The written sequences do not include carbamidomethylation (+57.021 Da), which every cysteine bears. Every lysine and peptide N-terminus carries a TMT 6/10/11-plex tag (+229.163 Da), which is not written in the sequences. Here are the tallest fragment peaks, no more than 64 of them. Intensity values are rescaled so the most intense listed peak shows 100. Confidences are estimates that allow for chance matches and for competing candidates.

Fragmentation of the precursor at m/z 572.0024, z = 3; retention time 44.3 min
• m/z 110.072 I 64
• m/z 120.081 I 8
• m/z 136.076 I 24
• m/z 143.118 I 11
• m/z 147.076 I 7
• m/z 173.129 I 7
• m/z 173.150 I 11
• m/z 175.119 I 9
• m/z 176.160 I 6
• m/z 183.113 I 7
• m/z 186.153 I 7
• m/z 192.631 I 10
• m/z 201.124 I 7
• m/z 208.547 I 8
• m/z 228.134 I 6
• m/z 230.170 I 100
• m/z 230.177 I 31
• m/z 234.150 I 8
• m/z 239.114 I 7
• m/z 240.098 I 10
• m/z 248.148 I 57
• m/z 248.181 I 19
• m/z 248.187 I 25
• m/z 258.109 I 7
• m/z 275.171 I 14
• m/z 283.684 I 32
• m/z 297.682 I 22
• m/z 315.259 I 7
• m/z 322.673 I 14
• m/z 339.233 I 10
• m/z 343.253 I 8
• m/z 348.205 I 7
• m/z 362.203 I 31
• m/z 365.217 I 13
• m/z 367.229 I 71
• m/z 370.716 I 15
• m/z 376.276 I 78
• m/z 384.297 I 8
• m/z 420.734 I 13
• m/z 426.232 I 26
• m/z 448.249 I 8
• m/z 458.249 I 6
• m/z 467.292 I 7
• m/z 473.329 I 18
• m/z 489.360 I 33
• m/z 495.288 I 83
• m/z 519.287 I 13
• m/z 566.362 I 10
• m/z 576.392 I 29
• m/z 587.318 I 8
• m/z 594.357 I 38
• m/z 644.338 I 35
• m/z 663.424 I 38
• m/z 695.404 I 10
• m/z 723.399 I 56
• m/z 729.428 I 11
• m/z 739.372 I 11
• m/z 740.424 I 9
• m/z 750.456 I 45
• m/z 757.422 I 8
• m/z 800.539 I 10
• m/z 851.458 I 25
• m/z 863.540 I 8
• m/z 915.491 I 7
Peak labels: Imm-H at 110.072, LS-CO internal at 173.129, LS-H2O internal at 183.113, LS internal at 201.124, QV internal at 228.134, cleaved tag at 230.170, EQ-H2O internal at 240.098, b_2++ at 248.148, EQ internal at 258.109, b_3++ at 297.682, a_1 at 339.233, b_4++ at 362.203, b_1 at 367.229, y_1 at 376.276, b_5++ at 426.232, a_2 at 467.292, y_2 at 489.360, b_2 at 495.288, a_3 at 566.362, y_3 at 576.392, b_3 at 594.357, y_4 at 663.424, a_4 at 695.404, b_4 at 723.399, y_5 at 750.456, b_5 at 851.458, y_6 at 863.540
Top candidate: HQVEQLSSSLK
Confidence in the match: 99%
Alternatives: none found
PTMs: only the fixed ones; Molecular formula: C69[13C]8H130N18[15N]2O23; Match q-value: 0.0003; Species: Homo sapiens; Precursor neutral mass: 1712.985 Da; Order not shown by the fragments: none

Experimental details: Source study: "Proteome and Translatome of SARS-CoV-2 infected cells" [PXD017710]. Sample source (organism): Homo sapiens. Experimental condition: run type: fraction series; material: cells; fraction: 8. Protein digestion was performed with trypsin. The measurements used Q Exactive HF as the mass spectrometer and HCD for fragmentation.